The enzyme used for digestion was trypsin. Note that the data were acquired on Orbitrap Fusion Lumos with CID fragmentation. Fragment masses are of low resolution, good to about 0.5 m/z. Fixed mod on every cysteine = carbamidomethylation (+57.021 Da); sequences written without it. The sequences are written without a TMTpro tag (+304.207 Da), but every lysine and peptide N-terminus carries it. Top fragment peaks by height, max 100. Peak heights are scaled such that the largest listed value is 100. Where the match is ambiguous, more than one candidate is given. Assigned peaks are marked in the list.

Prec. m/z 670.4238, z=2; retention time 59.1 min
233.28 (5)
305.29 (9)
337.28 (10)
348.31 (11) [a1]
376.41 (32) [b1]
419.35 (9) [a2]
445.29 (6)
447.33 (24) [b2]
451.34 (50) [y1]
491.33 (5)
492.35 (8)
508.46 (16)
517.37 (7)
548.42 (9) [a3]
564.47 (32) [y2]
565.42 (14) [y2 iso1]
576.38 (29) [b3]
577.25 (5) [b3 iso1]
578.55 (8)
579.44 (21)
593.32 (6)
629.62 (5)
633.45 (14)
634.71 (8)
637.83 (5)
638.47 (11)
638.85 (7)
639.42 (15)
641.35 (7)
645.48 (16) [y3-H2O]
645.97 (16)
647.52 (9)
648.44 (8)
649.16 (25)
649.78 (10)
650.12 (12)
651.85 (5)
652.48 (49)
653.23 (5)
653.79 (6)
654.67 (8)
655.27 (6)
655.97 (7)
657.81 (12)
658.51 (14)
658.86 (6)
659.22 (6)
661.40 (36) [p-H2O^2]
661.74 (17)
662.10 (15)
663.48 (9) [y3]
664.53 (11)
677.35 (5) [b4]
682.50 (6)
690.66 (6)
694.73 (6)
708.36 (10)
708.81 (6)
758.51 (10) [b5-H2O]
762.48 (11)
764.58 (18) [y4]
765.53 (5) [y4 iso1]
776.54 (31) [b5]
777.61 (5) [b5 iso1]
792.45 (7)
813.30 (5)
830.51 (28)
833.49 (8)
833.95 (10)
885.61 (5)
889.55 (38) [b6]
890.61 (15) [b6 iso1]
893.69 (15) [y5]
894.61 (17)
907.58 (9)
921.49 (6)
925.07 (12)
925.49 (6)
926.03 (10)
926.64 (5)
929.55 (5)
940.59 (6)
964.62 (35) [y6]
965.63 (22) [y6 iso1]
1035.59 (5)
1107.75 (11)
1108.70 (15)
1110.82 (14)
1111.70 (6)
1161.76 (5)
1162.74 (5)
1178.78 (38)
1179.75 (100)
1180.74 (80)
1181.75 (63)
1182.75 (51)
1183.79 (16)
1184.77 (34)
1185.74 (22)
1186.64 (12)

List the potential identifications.
AAETVLK [85%]